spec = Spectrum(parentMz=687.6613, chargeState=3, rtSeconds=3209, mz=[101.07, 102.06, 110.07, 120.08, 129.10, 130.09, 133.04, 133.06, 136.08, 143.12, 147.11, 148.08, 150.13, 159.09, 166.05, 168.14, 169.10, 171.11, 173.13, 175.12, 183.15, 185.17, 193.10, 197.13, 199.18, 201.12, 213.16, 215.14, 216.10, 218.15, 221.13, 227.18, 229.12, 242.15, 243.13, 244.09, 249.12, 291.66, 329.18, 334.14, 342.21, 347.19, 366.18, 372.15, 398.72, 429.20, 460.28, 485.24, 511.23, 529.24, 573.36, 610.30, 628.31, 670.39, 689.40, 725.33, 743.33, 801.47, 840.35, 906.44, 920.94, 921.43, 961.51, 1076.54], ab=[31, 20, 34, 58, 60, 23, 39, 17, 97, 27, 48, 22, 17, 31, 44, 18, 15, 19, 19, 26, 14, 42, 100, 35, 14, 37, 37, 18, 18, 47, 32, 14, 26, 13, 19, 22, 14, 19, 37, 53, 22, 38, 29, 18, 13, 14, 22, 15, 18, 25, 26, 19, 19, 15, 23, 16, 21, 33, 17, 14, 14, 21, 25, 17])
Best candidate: EVHYVDNQDC[+57.0215]IDLIEAK, very high
Calculated mass: 2059.9521 Da
Explained intensity: 54%
Bond coverage: 14 of 16
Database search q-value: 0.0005
Protein match: Unconventional myosin-VI (MYO6, Q9UM54)
Location: 505-521
Organism: Homo sapiens
Neutral mass: 2059.962 Da
Termini: one end was not made by the enzyme
Residues the ladder does not order: E1-V2, I11-D12
Fragment assignments:
Imm-Q 101.07
a1 102.06
Imm-H 110.07
y1-H2O 129.10
y1-NH3 130.09
Imm-C(cam) 133.04
Imm-Y 136.08
y1 147.11
LI-CO internal 199.18
a2 201.12
IE-CO internal 215.14
QD-CO internal 216.10
y2 218.15
LI internal 227.18
b2 229.12
IE internal 243.13
QD internal 244.09
y3-H2O 329.18
IDL internal 342.21
y3 347.19
b3 366.18
b7++ 429.20
y4 460.28
b4-H2O 511.23
b4 529.24
y5 573.36
b5-H2O 610.30
b5 628.31
b6-H2O 725.33
b6 743.33
y7 801.47
y8 961.51
y9 1076.54

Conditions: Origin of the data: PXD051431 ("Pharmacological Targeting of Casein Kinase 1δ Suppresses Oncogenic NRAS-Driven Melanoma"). The sample is from Homo sapiens. Conditions of this sample: strain: SK-MEL-103; material: cells; treatment: bait: FLAG-S-NRAS Q61R; extract: tandem affinity purification (anti-FLAG then S-protein). Enzyme: trypsin. Spectra from Q Exactive, fragmentation method HCD.